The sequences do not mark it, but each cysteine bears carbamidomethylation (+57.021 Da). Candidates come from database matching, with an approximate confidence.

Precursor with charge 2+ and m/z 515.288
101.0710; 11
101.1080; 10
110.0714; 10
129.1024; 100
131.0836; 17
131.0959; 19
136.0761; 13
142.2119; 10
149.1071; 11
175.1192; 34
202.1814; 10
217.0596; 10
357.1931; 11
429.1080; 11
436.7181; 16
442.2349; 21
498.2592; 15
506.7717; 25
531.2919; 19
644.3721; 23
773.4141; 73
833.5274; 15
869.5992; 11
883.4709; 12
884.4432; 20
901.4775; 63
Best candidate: KQELENLR (confident)
Calculated monoisotopic mass: 1028.5615 Da
Cleavages seen: 5 of 7
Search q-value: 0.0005
Order not fixed by the main ion series: E5-L7
Ion assignments: y1 = 175.1192 | y4 = 531.2919 | y5 = 644.3721 | y6 = 773.4141 | y7 = 901.4775 | y7-H2O = 883.4709 | y7-NH3 = 884.4432 | y7-H2O(2+) = 442.2349 | a1 = 101.1080 | parent-NH3(2+) = 506.7717 | imm Q = 101.0710

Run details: Taxonomy: Physcomitrium patens. The sample: material: protonema; treatment: high light; time: 1 h; mixed genotypes: wild type background (plastid roGFP2 sensor line) and gr1 knockout. The peptides come from proteins digested with trypsin. The spectra come from Q Exactive, and fragmentation was by HCD.